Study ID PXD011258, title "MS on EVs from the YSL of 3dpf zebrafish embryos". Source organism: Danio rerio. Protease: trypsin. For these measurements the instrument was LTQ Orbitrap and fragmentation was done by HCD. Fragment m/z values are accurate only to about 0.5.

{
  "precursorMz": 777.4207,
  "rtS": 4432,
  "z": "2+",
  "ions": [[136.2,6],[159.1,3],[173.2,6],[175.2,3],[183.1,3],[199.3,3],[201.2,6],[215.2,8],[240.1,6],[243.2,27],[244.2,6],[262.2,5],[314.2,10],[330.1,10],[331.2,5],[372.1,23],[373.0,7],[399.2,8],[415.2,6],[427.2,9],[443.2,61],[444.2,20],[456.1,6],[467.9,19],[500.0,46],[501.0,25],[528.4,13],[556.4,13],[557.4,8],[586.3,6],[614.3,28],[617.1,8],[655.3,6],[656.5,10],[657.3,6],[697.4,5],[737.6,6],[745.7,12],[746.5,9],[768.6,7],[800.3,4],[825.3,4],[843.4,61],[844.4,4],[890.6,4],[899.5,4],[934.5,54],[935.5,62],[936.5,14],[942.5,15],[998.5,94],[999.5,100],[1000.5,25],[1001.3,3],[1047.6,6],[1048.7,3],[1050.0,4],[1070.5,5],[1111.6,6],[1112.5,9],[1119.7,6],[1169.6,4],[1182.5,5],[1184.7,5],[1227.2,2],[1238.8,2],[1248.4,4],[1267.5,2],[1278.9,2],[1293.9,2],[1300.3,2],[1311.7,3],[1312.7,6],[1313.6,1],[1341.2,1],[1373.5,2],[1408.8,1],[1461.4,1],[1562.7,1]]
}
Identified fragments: {"y1": 175.2, "y6": 655.3, "y9": 998.5, "y9^2+": 500.0, "y10": 1111.6, "y11": 1182.5, "y12": 1311.7, "y12^2+": 656.5, "b2": 243.2, "b3": 372.1, "b4": 443.2, "b5": 556.4, "b7": 800.3, "b8": 899.5, "a2": 215.2, "a4": 415.2, "a5": 528.4, "parent-H2O^2+": 768.6, "b3 13C": 373.0, "b4 13C": 444.2}
What it could be:
1. IEEAIPM[Oxidation]VTGPKPR (probable)
Modified residues: oxidation on M7
Calculated monoisotopic mass: 1552.8283 Da
Share of listed intensity explained: 36%
Backbone bonds with an ion: 7 of 13
Peptide ends: one end was not made by the enzyme